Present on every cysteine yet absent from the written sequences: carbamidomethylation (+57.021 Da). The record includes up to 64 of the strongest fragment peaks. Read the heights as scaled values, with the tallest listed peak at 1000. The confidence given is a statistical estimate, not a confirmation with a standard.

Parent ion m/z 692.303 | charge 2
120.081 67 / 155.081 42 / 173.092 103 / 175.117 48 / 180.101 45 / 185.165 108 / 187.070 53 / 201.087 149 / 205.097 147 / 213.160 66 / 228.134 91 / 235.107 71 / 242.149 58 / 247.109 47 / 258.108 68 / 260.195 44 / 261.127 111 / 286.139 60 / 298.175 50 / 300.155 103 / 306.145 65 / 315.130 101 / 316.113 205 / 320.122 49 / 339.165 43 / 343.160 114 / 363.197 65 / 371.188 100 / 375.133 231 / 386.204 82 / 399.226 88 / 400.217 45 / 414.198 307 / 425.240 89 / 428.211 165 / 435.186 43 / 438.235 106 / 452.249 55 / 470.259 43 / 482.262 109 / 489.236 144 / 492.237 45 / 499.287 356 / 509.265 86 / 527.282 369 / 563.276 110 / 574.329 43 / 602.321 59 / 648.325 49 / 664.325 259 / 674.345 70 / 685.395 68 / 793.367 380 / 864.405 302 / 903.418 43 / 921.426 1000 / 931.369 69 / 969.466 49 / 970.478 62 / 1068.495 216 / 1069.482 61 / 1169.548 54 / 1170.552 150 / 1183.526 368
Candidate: AEDFGAETAESTR
ID confidence: very high, 99%
Not ruled out: -
Matched intensity: 45%; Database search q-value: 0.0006; Protein match: Triosephosphate isomerase (tpiA, A0A2I1I2R8); Location: 202-214; Organism: Schaalia odontolytica; Precursor neutral mass: 1382.591 Da; Cleavage: one end was not made by the enzyme
Annotation: [(921.43, "y9"), (793.37, "y7"), (1183.53, "y11"), (864.41, "y8"), (664.33, "y6"), (1068.50, "y10"), (316.11, "b3"), (201.09, "b2"), (205.10, "internal FG"), (563.28, "y5"), (173.09, "a2"), (258.11, "internal GAE"), (120.08, "immonium F"), (363.20, "y3"), (320.12, "internal DFG"), (175.12, "y1"), (492.24, "y4"), (903.42, "y9-H2O")]

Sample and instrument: Source organism: Schaalia odontolytica. Cells grown 24 h in BHI; SDS boiling, freeze-thaw and washes to purify cell walls; mutanolysin release of cell wall proteins; FASP trypsin digestion; C18 cleanup; nanoLC-MS/MS on Orbitrap Fusion. The sample: material: cell wall; medium: brain heart infusion (BHI) broth; time: 24 h growth; extract: mutanolysin-released cell wall proteins. Digestion enzyme: trypsin. Acquired on Orbitrap Fusion.